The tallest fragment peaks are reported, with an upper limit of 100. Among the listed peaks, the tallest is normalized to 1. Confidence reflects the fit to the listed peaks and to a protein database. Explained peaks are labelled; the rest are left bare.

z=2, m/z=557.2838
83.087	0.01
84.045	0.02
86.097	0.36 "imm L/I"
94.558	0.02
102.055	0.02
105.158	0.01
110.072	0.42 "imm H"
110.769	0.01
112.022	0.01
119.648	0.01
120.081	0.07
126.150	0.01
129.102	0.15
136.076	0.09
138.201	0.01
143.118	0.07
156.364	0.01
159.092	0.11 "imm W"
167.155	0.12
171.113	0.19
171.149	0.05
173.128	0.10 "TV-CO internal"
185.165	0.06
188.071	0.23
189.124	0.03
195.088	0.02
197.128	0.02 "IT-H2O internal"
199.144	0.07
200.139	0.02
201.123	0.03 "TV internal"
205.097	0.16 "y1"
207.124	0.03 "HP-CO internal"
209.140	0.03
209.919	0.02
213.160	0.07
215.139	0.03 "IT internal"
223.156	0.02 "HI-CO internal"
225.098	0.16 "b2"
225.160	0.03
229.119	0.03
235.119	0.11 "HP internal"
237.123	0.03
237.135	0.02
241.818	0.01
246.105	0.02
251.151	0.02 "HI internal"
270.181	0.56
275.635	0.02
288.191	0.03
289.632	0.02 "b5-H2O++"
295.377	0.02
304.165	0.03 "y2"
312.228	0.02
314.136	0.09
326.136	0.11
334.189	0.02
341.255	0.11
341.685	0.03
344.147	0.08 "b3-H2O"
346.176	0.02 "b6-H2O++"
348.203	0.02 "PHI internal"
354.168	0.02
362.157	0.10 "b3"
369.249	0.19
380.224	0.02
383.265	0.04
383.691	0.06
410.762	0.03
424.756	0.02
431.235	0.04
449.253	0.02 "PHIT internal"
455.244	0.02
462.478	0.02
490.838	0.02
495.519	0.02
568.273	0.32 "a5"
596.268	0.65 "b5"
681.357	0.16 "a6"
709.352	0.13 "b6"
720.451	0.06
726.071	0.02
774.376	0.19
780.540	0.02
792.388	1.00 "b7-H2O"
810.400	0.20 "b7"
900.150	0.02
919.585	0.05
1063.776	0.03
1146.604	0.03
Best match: HSHPHITVW
Est. probability: 99%
Other contenders: none close
Mods: none; Chemical formula: C52H72N16O12; Calculated mass: 1112.5516 Da; Precursor error: +1.3 ppm; Backbone bonds with an ion: 6 of 8; Protein match: Lys-63-specific deubiquitinase BRCC36 (BRCC3, P46736); Position in protein: 122-130; Species: Homo sapiens; Precursor neutral mass: 1112.553 Da

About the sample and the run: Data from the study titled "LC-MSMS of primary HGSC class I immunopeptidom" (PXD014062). The sample under study is from Homo sapiens. These peptides were analyzed without prior protease digestion. Mass spectrometer used: Q Exactive HF.